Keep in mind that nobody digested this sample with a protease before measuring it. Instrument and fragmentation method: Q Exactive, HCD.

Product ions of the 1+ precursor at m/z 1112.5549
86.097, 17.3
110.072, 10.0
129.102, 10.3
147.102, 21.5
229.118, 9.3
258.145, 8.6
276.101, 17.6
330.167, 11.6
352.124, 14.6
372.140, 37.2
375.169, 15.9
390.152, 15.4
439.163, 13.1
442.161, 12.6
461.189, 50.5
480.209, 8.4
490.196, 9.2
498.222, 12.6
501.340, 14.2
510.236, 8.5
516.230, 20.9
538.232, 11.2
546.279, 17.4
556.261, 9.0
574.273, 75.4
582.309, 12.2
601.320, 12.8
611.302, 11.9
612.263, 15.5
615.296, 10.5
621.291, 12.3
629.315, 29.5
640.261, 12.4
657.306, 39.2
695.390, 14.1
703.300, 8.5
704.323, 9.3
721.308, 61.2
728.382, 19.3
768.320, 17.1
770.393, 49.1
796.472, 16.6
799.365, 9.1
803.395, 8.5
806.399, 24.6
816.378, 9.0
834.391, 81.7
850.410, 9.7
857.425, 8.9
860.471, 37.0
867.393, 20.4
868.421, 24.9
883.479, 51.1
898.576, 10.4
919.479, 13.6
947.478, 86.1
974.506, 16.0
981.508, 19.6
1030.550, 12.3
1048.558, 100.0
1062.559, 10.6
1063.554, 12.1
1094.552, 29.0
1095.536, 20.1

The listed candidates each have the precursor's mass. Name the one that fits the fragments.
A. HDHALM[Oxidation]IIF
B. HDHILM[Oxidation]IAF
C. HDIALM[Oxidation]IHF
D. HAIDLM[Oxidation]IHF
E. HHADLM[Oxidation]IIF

Answer: A
For the b and y ions, the match counts are 7 for A, 3 for B, 2 for C, 1 for D and 5 for E.

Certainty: 99%
Marked peaks:
- imm. L/I, 86.097
- imm. H, 110.072
- b3, 390.152
- b4, 461.189
- a5, 546.279
- b5-H2O, 556.261
- b5, 574.273
- b6-CH4SO, 657.306
- b6-H2O, 703.300
- b6, 721.308
- b7-CH4SO, 770.393
- y7-CH4SO, 796.472
- a7, 806.399
- b7-H2O, 816.378
- b7, 834.391
- y7, 860.471
- b8-CH4SO, 883.479
- a8, 919.479
- b8, 947.478
- p-CH4SO, 1048.558
- p-H2O, 1094.552
- p-NH3, 1095.536